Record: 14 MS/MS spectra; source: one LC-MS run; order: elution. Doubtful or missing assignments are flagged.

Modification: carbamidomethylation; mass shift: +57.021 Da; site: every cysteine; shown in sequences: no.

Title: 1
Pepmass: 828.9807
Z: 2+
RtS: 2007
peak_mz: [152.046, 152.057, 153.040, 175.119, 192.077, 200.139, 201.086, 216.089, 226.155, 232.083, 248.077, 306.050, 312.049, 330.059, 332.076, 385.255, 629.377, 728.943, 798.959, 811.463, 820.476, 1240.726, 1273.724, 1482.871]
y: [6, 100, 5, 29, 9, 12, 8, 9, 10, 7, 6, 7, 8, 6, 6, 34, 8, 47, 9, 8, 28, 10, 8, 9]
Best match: AEAKPKPAPRPEPLR
Confidence: highly likely, 90%
Also possible: none close
Theoretical neutral mass: 1655.9471 Da; Precursor mass error: -0.2 ppm; Neutral mass: 1655.947 Da
Matched peaks:
mz,ion
175.12,y1 +R
385.26,y3 +PL
629.38,y11^2+
728.94,y13^2+ +AK
201.09,b2 +AE
1482.87,b14
1240.73,y11-17
820.48,precursor-17^2+
200.14,internal AK
226.16,internal KP

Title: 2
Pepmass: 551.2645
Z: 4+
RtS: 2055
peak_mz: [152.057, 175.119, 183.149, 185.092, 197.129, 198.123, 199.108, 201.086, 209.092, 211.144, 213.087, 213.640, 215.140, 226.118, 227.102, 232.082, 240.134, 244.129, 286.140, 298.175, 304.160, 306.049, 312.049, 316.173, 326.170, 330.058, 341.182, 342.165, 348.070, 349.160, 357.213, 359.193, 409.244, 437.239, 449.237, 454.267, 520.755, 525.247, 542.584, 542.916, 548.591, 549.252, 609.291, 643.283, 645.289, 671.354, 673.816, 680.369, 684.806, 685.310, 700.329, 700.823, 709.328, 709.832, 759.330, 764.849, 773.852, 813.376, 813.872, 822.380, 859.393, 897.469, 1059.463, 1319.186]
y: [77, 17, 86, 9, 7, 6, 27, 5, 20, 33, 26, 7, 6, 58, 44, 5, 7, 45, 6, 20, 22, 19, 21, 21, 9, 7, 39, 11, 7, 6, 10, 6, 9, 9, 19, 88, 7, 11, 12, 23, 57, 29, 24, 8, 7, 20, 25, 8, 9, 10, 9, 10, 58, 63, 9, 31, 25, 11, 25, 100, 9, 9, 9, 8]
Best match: SIARMKDHVTDNCDSPSLR
Confidence: about even, 60%
Also possible: none close
Neutral mass: 2201.029 Da
Matched peaks:
mz,ion
175.12,y1 +R
700.82,y12^2+
764.85,b13^2+
822.38,b14^2+ +D
548.59,b14^3+
813.87,y14-17^2+
813.38,b14-18^2+

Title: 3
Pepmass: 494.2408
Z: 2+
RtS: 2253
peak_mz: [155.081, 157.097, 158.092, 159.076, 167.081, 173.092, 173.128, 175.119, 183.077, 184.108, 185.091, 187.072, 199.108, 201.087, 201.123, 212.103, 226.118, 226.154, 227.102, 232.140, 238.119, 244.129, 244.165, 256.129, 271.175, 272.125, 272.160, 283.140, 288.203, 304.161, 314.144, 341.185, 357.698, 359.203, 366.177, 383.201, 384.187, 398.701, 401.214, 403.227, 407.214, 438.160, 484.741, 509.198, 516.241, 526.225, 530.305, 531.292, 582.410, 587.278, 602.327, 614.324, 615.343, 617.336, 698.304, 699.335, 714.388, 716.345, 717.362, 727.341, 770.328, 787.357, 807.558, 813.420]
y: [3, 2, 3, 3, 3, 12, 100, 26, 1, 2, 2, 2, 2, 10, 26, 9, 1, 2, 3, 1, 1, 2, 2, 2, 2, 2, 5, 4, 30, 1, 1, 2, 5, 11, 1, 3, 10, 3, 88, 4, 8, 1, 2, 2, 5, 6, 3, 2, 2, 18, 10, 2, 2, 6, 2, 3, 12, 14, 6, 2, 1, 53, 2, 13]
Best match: SIAEADPER
Confidence: almost certain, 99%
Also possible: none close
Theoretical neutral mass: 986.4669 Da; Precursor mass error: +0.2 ppm; Neutral mass: 986.467 Da
Matched peaks:
mz,ion
175.12,y1 +R
304.16,y2 +E
401.21,y3 +P
516.24,y4 +D
787.36,y7 +AEA
201.12,b2 +SI
272.16,b3 +A
158.09,y1-17
383.20,y3-18
384.19,y3-17
698.30,y6-18
770.33,y7-17
173.13,a2
244.17,a3
159.08,internal AD-28
173.09,internal AE-28
183.08,internal AE-18
187.07,internal AD
199.11,internal PE-28
201.09,internal AE
227.10,internal PE
272.13,internal AEA

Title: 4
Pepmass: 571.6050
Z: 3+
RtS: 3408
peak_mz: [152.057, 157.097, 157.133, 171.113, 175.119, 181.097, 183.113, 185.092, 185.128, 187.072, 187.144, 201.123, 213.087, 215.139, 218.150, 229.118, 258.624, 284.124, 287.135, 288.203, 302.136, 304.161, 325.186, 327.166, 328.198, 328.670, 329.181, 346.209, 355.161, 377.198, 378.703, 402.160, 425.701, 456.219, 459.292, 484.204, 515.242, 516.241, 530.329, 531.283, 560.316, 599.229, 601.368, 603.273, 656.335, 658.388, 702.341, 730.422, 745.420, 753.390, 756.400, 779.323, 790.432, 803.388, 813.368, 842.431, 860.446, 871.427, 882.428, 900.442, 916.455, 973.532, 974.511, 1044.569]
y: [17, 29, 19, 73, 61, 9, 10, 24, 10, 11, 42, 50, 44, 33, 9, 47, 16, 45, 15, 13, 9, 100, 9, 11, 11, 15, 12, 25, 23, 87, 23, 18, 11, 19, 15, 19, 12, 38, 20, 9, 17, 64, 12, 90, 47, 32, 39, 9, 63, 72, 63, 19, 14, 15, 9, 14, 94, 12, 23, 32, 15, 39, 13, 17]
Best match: ITPDAAEDPTVSPDER
Confidence: almost certain, 99%
Also possible: none close
Theoretical neutral mass: 1711.7901 Da; Precursor mass error: +1.8 ppm; Neutral mass: 1711.793 Da
Matched peaks:
mz,ion
175.12,y1 +R
304.16,y2 +E
516.24,y4 +PD
258.62,y4^2+
603.27,y5 +S
302.14,y5^2+
702.34,y6 +V
803.39,y7 +T
900.44,y8 +P
215.14,b2 +IT
813.37,b8
287.14,y2-17
402.16,y3-17
882.43,y8-18
187.14,a2
284.12,internal PDA
355.16,internal PDAA
484.20,internal PDAAE
599.23,internal PDAAED
Likely interfering peptide: VAIDSGAAIQAK (2+), giving b2 171.11, y2 218.15, y3 346.21, y4 459.29, y5 530.33, y6 601.37, y7 658.39, y8 745.42, y9 860.45, y10 973.53, y11 1044.57

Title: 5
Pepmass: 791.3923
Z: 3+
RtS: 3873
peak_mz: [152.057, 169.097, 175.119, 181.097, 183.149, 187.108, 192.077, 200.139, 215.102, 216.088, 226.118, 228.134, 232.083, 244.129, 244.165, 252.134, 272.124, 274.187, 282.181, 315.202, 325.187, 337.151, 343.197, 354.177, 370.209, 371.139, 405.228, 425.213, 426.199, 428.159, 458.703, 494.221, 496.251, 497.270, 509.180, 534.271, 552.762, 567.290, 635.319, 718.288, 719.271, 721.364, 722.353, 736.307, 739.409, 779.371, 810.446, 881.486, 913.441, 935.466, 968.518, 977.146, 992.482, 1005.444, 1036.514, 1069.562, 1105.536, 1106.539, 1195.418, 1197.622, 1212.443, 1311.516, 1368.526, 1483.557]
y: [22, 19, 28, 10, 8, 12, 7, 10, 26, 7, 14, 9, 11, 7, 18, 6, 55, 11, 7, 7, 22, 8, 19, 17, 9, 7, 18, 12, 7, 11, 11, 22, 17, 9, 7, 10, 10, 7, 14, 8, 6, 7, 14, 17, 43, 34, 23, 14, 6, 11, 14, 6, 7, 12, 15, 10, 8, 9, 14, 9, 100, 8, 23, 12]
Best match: QVCGYQPTAVAGATSAAPQQAAPK
Confidence: highly likely, 90%
Also possible: none close
Theoretical neutral mass: 2371.1590 Da; Precursor mass error: -1.7 ppm; Neutral mass: 2371.155 Da
Matched peaks:
mz,ion
244.17,y2 +PK
315.20,y3 +A
739.41,y7
370.21,y7^2+
810.45,y8 +A
881.49,y9 +A
968.52,y10 +S
1069.56,y11 +T
1197.62,y13 +GA
228.13,b2 +QV
736.31,b6
1005.44,b9 +PTA
497.27,y5-17
371.14,b3-17
428.16,b4-17
200.14,a2
343.20,internal TAVA
354.18,internal PQQ
425.21,internal APQQ
496.25,internal PQQAA
509.18,internal CGYQ

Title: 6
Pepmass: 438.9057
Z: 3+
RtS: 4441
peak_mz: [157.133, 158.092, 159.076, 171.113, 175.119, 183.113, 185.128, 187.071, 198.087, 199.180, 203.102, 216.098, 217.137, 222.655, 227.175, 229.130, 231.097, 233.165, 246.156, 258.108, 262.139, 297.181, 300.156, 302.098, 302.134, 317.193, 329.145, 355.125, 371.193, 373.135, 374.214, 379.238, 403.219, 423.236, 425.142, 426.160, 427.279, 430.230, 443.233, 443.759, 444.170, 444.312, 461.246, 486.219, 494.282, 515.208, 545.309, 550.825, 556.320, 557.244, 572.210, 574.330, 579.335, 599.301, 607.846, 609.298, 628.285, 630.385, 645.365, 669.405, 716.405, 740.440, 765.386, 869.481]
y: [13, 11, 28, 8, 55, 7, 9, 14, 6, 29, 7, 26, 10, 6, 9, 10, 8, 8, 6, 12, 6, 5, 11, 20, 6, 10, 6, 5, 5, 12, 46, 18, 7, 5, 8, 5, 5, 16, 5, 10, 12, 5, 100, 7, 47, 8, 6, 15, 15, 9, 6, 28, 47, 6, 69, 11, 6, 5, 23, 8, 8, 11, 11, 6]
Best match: LIADDAAALSGAAR
Confidence: almost certain, 99%
Also possible: none close
Theoretical neutral mass: 1313.6939 Da; Precursor mass error: +1.0 ppm; Neutral mass: 1313.695 Da
Matched peaks:
mz,ion
175.12,y1 +R
246.16,y2 +A
317.19,y3 +A
374.21,y4 +G
461.25,y5 +S
574.33,y6 +L
645.37,y7 +A
716.41,y8 +A
227.18,b2 +LI
599.30,b6
158.09,y1-17
229.13,y2-17
443.23,y5-18
556.32,y6-18
199.18,a2
198.09,internal SGA-18
216.10,internal SGA
258.11,internal DAA
300.16,internal IAD
302.10,internal ADD
329.15,internal DAAA
373.14,internal ADDA

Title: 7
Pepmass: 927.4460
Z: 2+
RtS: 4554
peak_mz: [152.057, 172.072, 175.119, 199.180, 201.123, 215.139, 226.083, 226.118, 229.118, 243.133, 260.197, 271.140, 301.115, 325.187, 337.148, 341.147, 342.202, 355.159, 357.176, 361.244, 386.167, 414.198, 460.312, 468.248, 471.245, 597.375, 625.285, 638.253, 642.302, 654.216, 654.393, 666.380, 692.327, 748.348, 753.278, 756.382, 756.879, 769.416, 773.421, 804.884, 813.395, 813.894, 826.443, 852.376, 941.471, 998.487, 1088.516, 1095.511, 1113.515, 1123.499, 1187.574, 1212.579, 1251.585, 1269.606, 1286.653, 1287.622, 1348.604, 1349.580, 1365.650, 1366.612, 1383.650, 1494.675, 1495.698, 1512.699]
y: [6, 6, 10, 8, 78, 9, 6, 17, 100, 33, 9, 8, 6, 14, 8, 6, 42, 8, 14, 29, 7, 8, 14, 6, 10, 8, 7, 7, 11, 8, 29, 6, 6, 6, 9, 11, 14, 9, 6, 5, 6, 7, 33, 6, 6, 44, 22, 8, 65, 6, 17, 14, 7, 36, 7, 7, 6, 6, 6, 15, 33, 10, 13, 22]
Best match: DILENGVDGDGDGHVTLK
Confidence: almost certain, 99%
Also possible: none close
Theoretical neutral mass: 1852.8803 Da; Precursor mass error: -1.5 ppm; Neutral mass: 1852.877 Da
Matched peaks:
mz,ion
260.20,y2 +LK
361.24,y3 +T
460.31,y4 +V
597.38,y5 +H
654.39,y6 +G
769.42,y7 +D
826.44,y8 +G
941.47,y9 +D
998.49,y10 +G
1113.52,y11 +D
1212.58,y12 +V
1269.61,y13 +G
1383.65,y14 +N
692.33,y14^2+
1512.70,y15 +E
813.40,y16^2+ +L
229.12,b2 +DI
342.20,b3 +L
471.25,b4 +E
1095.51,y11-18
1251.59,y13-18
1365.65,y14-18
1366.61,y14-17
1494.68,y15-18
804.88,y16-17^2+
625.29,b6-17
201.12,a2
172.07,internal NG
215.14,internal TL
243.13,internal LE
271.14,internal NGV
301.12,internal ENG
357.18,internal LEN
386.17,internal NGVD
414.20,internal LENG
813.89,y16^2+ iso1

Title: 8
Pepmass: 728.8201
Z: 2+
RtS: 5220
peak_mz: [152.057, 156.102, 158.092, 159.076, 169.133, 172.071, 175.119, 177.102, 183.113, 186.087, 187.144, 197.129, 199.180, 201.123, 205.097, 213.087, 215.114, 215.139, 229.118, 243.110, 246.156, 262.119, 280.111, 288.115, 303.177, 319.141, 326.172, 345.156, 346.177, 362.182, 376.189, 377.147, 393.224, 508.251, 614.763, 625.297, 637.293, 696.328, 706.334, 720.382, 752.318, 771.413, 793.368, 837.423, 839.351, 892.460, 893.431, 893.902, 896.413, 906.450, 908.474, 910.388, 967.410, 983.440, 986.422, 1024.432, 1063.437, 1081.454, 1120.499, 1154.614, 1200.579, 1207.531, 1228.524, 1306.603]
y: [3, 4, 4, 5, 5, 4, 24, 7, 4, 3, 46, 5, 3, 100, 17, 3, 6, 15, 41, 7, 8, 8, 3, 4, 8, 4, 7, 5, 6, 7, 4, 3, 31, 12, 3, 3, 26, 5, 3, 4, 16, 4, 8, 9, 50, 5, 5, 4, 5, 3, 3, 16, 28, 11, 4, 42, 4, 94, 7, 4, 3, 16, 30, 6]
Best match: DIFGGGASDEDFAR
Confidence: almost certain, 99%
Also possible: none close
Theoretical neutral mass: 1455.6266 Da; Precursor mass error: -0.7 ppm; Neutral mass: 1455.626 Da
Matched peaks:
mz,ion
175.12,y1 +R
246.16,y2 +A
393.22,y3 +F
508.25,y4 +D
637.29,y5 +E
752.32,y6 +D
839.35,y7 +S
910.39,y8 +A
967.41,y9 +G
1024.43,y10 +G
1081.45,y11 +G
1228.52,y12 +F
614.76,y12^2+
229.12,b2 +DI
376.19,b3 +F
158.09,y1-17
1063.44,y11-18
201.12,a2
159.08,internal AS
172.07,internal GGG
177.10,internal FG-28
186.09,internal GGA
205.10,internal FG
243.11,internal GGGA
262.12,internal FGG
319.14,internal FGGG

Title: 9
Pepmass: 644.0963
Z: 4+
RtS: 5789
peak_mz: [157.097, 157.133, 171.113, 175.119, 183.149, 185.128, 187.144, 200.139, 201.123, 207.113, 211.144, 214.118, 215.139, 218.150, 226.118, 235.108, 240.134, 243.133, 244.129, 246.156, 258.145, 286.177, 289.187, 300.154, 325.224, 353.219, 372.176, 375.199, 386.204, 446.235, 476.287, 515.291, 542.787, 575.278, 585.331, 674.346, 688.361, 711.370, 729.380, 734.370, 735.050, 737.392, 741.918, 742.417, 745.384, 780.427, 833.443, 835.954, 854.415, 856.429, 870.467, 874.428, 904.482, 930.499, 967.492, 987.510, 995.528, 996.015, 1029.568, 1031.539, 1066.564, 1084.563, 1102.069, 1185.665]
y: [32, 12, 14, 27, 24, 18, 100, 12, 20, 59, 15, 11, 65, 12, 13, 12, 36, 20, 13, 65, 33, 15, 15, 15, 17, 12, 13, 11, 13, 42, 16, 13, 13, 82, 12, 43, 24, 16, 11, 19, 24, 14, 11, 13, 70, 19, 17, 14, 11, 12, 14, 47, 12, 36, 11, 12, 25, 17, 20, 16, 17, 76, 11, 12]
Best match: GVTLAAASTMEKDLGVVGKNNVEAAK
Confidence: highly likely, 90%
Also possible: none close
Theoretical neutral mass: 2572.3531 Da; Precursor mass error: +1.2 ppm; Neutral mass: 2572.356 Da
Matched peaks:
mz,ion
218.15,y2 +AK
289.19,y3 +A
745.38,y7
930.50,y9 +GK
1029.57,y10 +V
515.29,y10^2+
1185.67,y12 +GV
835.95,y16^2+
995.53,y19^2+ +STM
1066.56,y21^2+ +AA
711.37,y21^3+
1102.07,y22^2+ +A
735.05,y22^3+
157.10,b2 +GV
258.15,b3 +T
200.14,y2-18
201.12,y2-17
240.13,b3-18
353.22,b4-18
214.12,internal AAA
286.18,internal TLA
300.15,internal VEA
Likely interfering peptide: AYKLEEVAADKAAKPLEAVEAEAR (4+), giving y1 175.12, b2 235.11, y2 246.16, y3 375.20, y4 446.24, b4 476.29, y5 575.28, y6 674.35, b6 734.37, b7 833.44, y8 874.43, b8 904.48, y9 987.51, y10 1084.56

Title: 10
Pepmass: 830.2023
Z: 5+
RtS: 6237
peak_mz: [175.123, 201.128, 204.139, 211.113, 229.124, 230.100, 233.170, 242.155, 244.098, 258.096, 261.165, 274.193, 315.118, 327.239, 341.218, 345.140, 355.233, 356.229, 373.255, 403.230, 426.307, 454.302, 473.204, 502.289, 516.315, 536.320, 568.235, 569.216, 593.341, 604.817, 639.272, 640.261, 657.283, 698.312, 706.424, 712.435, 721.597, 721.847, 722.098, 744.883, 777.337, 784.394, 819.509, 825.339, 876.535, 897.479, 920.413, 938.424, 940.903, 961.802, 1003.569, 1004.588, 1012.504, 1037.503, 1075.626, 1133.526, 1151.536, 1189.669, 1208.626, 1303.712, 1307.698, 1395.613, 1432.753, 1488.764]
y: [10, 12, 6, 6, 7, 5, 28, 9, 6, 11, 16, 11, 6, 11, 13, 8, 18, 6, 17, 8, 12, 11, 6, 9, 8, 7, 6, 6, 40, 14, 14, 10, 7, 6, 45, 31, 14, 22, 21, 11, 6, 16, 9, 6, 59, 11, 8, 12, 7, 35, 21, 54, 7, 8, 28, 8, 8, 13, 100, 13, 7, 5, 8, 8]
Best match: IFTGADFEGVGGLPCGWQVTDKHGEPMQEPGHPVLAQGK
Confidence: about even, 60%
Also possible: none close
Neutral mass: 4145.975 Da
Matched peaks:
mz,ion
403.23,y4
516.32,y5 +L
712.44,y7 +PV
1003.57,y10 +PGH
502.29,y10^2+
1488.76,y14
744.88,y14^2+
961.80,y26^3+
938.42,b9
1037.50,b10 +V
1151.54,b12 +GG
920.41,b9-18
1133.53,b12-18

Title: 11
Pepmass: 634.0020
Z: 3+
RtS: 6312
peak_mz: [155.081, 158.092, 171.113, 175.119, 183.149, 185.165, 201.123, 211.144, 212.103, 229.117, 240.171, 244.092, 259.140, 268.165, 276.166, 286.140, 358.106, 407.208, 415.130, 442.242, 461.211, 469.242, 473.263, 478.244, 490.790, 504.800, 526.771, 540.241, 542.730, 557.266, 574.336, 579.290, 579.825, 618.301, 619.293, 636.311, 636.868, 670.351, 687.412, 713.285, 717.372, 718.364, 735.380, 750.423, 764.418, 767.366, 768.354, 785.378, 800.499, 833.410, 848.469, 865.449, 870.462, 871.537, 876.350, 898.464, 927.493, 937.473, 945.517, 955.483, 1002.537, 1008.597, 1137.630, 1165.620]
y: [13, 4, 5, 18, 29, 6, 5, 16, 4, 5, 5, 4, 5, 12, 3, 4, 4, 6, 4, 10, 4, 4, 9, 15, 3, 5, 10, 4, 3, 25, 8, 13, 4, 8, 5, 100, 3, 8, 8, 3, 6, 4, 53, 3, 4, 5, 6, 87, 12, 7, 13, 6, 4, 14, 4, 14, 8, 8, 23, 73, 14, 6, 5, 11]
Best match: RAVDDLDLGPLVGTAMTR
Confidence: almost certain, 99%
Also possible: none close
Theoretical neutral mass: 1898.9884 Da; Precursor mass error: -2.2 ppm; Neutral mass: 1898.984 Da
Matched peaks:
mz,ion
175.12,y1 +R
276.17,y2 +T
407.21,y3 +M
478.24,y4 +A
579.29,y5 +T
636.31,y6 +G
735.38,y7 +V
848.47,y8 +L
945.52,y9 +P
473.26,y9^2+
1002.54,y10 +G
442.24,b4
557.27,b5 +D
670.35,b6 +L
785.38,b7 +D
898.46,b8 +L
955.48,b9 +G
526.77,b10^2+ +P
1165.62,b11 +L
158.09,y1-17
259.14,y2-17
618.30,y6-18
717.37,y7-18
540.24,b5-17
767.37,b7-18
768.35,b7-17
937.47,b9-18
469.24,b9-18^2+
870.46,a8
927.49,a9
1137.63,a11
155.08,internal GP
171.11,internal AV
183.15,internal PL-28
201.12,internal DL-28
211.14,internal PL
229.12,internal DL
268.17,internal LGP
286.14,internal AVD

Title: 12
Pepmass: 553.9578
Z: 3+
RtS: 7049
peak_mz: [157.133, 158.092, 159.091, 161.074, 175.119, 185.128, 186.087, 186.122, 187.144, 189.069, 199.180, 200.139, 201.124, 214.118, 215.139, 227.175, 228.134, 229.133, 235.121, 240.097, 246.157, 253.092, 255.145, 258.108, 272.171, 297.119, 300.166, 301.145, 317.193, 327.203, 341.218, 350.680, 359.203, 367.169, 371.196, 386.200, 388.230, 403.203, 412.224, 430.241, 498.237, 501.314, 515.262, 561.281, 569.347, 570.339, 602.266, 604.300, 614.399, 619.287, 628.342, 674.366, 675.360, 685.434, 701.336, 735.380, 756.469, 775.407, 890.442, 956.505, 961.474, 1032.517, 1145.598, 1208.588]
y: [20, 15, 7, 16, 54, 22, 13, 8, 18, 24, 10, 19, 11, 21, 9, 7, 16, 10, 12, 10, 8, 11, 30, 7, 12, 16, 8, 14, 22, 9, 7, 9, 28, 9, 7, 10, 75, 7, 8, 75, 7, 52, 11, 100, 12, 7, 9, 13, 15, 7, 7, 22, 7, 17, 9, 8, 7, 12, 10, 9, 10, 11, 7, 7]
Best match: GMVNILAADTLMASPR
Confidence: almost certain, 99%
Also possible: none close
Theoretical neutral mass: 1658.8484 Da; Precursor mass error: +1.9 ppm; Neutral mass: 1658.852 Da
Matched peaks:
mz,ion
175.12,y1 +R
272.17,y2 +P
359.20,y3 +S
430.24,y4 +A
561.28,y5 +M
674.37,y6 +L
775.41,y7 +T
890.44,y8 +D
961.47,y9 +A
1032.52,y10 +A
1145.60,y11 +L
189.07,b2 +GM
515.26,b5 +VNI
628.34,b6 +L
158.09,y1-17
255.15,y2-17
498.24,b5-17
161.07,a2
157.13,internal LA-28
185.13,internal LA
186.12,internal VN-28
187.14,internal TL-28
199.18,internal IL-28
200.14,internal NI-28
214.12,internal VN
215.14,internal TL
227.18,internal IL
228.13,internal NI
258.11,internal AAD
327.20,internal VNI
341.22,internal NIL
403.20,internal LMAS

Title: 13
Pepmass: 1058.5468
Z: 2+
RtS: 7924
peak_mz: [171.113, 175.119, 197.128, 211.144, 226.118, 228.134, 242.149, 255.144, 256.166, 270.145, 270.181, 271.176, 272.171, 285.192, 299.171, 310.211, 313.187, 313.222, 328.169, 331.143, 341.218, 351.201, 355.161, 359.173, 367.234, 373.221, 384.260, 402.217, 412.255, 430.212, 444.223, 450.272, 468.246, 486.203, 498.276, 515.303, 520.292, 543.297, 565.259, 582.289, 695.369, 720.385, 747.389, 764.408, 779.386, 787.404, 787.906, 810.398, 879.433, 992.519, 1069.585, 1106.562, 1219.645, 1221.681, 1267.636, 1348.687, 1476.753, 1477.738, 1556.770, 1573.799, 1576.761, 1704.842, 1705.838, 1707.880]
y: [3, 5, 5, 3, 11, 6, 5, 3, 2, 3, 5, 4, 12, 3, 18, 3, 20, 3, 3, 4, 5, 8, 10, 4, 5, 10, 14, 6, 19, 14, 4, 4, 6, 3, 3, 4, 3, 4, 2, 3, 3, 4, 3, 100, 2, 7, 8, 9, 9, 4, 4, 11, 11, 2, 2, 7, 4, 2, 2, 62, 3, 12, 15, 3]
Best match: AAIGVMPQELNLDPFFTPR
Confidence: almost certain, 99%
Also possible: none close
Theoretical neutral mass: 2115.0823 Da; Precursor mass error: -1.5 ppm; Neutral mass: 2115.079 Da
Matched peaks:
mz,ion
175.12,y1 +R
272.17,y2 +P
373.22,y3 +T
520.29,y4 +F
764.41,y6 +PF
879.43,y7 +D
992.52,y8 +L
1106.56,y9 +N
1219.65,y10 +L
1348.69,y11 +E
1476.75,y12 +Q
1573.80,y13 +P
787.40,y13^2+
1704.84,y14 +M
256.17,b3 +AAI
313.19,b4 +G
412.26,b5 +V
543.30,b6 +M
255.14,y2-17
747.39,y6-17
1556.77,y13-17
285.19,a4
384.26,a5
515.30,a6
171.11,internal IG
226.12,internal PQ
228.13,internal LN
242.15,internal AIG
270.18,internal IGV
328.17,internal VMP
341.22,internal LNL
355.16,internal PQE
468.25,internal PQEL
486.20,internal MPQE
582.29,internal PQELN
695.37,internal PQELNL
787.91,y13^2+ iso1
1705.84,y14 iso1

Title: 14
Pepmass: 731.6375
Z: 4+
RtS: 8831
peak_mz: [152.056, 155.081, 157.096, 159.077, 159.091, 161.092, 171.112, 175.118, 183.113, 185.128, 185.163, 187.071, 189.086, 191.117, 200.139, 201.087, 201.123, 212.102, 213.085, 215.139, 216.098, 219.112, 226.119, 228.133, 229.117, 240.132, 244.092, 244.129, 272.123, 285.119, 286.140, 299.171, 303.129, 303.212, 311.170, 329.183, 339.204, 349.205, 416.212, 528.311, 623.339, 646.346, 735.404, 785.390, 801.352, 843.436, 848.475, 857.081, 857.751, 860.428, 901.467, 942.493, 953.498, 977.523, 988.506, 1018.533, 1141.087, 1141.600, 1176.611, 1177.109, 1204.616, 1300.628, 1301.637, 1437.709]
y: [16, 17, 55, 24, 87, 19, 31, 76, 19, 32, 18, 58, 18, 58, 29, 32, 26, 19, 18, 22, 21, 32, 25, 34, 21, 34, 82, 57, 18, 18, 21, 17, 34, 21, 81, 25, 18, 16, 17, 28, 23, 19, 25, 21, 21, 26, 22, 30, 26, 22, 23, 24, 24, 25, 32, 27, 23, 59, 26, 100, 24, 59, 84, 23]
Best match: GVSTNIAFVENLLKHPTFLSNEYTTK
Confidence: highly likely, 90%
Also possible: none close
Theoretical neutral mass: 2922.5127 Da; Precursor mass error: +2.8 ppm; Neutral mass: 2922.521 Da
Matched peaks:
mz,ion
349.21,y3 +TTK
1300.63,y11
1437.71,y12 +H
953.50,y16^2+
1141.09,y19^2+ +FVE
1176.61,y20^2+ +A
157.10,b2 +GV
244.13,b3 +S
1018.53,b10
226.12,b3-18
735.40,b14-17^2+
1301.64,y11 iso1

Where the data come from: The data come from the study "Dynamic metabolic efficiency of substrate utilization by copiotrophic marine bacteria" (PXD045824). Organisms in this study: Alteromonas macleodii and Ruegeria pomeroyi DSS-3. Recorded for this sample: strain: DSS-3; material: cells; medium: glucose + acetate. Protease used: trypsin. MS instrument: Orbitrap Fusion.